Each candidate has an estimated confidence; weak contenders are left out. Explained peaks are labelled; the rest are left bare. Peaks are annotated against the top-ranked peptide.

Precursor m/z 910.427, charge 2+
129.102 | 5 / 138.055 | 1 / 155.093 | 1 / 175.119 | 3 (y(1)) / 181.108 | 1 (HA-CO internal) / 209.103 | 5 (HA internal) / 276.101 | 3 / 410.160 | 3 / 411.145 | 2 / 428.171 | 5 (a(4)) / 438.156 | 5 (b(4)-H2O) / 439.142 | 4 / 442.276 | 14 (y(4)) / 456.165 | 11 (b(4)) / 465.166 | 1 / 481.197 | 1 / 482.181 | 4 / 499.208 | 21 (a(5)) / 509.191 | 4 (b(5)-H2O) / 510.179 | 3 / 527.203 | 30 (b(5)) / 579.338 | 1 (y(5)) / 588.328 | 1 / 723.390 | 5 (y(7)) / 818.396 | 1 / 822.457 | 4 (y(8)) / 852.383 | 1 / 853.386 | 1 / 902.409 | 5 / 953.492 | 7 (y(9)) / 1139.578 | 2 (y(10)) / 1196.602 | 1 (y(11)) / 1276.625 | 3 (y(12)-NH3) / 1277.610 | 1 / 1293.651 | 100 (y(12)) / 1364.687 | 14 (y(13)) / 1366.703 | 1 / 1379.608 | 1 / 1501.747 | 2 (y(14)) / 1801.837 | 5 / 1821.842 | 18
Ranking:
1. C[Carbamidomethyl]GTHAPGWMVGSHPGLR | 99%
Mods: carbamidomethylation on C1
Elemental formula: C78H118N26O21S2
Theoretical neutral mass: 1818.8406 Da
Bonds covered: 11 of 16
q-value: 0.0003

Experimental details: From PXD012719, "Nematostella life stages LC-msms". The analysed material came from Nematostella vectensis. The protein sample was treated with trypsin for digestion. The peptides were measured on Q Exactive. These are deconvoluted peaks, so an ion of higher charge, the precursor included, can appear at its 1+ m/z.